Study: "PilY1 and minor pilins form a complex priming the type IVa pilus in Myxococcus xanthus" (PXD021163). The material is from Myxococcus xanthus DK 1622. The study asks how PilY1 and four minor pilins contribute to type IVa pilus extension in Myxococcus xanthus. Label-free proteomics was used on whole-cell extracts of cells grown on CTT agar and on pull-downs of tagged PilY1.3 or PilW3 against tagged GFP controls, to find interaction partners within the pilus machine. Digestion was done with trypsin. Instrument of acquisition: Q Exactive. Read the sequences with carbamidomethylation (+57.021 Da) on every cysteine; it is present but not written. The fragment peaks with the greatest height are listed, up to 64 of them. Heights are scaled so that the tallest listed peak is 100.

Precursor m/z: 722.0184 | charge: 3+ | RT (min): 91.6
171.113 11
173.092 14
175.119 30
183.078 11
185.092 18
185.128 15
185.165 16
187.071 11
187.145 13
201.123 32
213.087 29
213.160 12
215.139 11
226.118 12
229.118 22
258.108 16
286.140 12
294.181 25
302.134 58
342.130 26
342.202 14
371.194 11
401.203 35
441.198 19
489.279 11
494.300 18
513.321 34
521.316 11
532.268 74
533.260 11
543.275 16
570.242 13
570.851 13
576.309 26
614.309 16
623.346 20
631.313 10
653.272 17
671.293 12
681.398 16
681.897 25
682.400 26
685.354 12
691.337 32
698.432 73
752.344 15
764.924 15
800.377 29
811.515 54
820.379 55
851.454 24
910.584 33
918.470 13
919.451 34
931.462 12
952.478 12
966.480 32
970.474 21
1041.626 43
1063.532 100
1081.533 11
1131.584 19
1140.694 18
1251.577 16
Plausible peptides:
* TAEQLAADIGMPDEVETVFK, confident, 99%
Modifications: none
Molecular formula: C94H150N22O34S
Error: -3.3 ppm
Intensity explained: 39%
Bonds covered: 14 of 19
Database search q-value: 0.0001
Protein: Glucose-6-phosphate isomerase (pgi, Q1CX51)
Position in protein: 481-500
Organism: Myxococcus xanthus
Order not fixed by the main ion series: T1-A2, Q4-L5, E14-V15, T17-V18, F19-K20
Fragment ions: 173.092 [b2], 258.108 [int. AAD], 286.140 [int. DIG], 294.181 [y2], 302.134 [b3], 342.130 [int. PDE], 371.194 [int. EQL], 441.198 [int. PDEV], 494.300 [y4], 532.268 [y9++], 543.275 [b5], 570.242 [int. PDEVE], 614.309 [b6], 623.346 [y5], 671.293 [int. PDEVET], 685.354 [b7], 800.377 [b8], 851.454 [y7], 952.478 [b10-H2O], 966.480 [y8], 970.474 [b10], 1063.532 [y9], 1251.577 [y11]